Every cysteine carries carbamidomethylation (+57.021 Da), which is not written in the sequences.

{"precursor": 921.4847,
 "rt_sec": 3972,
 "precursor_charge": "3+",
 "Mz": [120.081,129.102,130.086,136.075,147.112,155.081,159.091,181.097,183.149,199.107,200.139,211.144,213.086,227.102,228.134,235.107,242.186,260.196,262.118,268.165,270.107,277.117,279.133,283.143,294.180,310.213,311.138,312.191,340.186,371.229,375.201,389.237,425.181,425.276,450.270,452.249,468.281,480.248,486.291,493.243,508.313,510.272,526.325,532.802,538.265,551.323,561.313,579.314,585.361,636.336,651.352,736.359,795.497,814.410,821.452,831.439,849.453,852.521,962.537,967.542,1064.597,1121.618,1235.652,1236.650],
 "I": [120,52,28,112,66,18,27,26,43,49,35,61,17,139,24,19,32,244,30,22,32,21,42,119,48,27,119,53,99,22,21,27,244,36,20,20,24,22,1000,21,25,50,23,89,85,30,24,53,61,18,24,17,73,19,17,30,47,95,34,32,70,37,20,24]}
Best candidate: YFNLPTILTTSFEDGPNGPLVPELK
Confidence: confident
Not ruled out: none in contention
PTMs: none | Chemical formula: C129H196N28O39 | Theoretical neutral mass: 2761.4214 Da | Matched intensity: 86% | Bonds covered: 14 of 24 | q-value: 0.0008
Fragment matches: {"y4": 486.29, "y2": 260.20, "b3": 425.18, "int PE": 227.10, "Imm-F": 120.08, "a2": 283.14, "b2": 311.14, "Imm-Y": 136.08, "int PEL": 340.19, "y8": 852.52, "b4": 538.27, "y7": 795.50, "y1": 147.11, "y5": 585.36, "int LP": 211.14, "int LPT": 312.19, "y1-H2O": 129.10, "a4": 510.27, "int PT": 199.11, "int LPT-H2O": 294.18, "b7": 849.45, "int LP-CO": 183.15, "int LPTI": 425.28, "int NL-CO": 200.14, "b8": 962.54, "y2-H2O": 242.19, "int DGP": 270.11, "b7-H2O": 831.44, "int FN": 262.12, "y1-NH3": 130.09, "y3": 389.24, "int PLV": 310.21, "int PT-H2O": 181.10, "y12 M+1": 1236.65, "int NL": 228.13, "y4-H2O": 468.28, "int PTILT": 526.33, "int GPL": 268.17, "y3-H2O": 371.23, "int FE": 277.12, "int FNL": 375.20, "y12": 1235.65, "int SF": 235.11, "int GP": 155.08, "a7": 821.45, "b6": 736.36}

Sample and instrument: Proteins were proteolysed with trypsin. Spectra were acquired by HCD fragmentation; the instrument was Q Exactive.